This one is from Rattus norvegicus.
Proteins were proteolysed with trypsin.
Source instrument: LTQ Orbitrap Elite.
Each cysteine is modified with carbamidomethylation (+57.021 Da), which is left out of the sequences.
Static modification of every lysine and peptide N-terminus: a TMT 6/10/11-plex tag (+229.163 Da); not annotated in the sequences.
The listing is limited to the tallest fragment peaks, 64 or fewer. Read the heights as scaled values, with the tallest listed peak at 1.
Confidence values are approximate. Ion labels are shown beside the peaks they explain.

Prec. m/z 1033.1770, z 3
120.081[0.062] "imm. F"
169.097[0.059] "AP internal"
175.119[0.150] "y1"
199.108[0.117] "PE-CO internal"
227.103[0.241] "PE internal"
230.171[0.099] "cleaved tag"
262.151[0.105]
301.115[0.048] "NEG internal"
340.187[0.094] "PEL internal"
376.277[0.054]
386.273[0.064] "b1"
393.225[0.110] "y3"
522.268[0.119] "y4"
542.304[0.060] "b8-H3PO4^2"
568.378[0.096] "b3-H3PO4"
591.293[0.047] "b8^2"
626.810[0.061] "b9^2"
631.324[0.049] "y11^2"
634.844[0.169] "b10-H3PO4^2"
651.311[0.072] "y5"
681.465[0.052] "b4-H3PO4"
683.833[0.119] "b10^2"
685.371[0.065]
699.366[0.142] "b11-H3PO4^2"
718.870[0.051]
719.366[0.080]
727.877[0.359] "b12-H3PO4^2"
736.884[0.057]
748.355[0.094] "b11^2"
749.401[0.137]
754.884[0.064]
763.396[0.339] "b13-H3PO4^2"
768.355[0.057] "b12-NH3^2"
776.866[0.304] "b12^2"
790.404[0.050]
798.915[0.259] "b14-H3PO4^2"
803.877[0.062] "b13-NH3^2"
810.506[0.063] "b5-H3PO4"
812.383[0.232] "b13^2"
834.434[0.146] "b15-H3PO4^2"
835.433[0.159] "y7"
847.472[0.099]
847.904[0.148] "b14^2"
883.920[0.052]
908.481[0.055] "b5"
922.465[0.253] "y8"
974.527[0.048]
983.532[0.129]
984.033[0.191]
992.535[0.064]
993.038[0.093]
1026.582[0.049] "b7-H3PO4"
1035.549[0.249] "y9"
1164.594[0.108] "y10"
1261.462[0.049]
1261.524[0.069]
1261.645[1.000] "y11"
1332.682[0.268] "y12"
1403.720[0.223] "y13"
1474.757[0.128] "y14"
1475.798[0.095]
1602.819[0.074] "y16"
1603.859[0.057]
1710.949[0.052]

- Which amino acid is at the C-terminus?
  R (arginine).

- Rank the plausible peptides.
  RLS(+79.97)LESEGANEGAAAAPELSALEEAFR, probability 0.98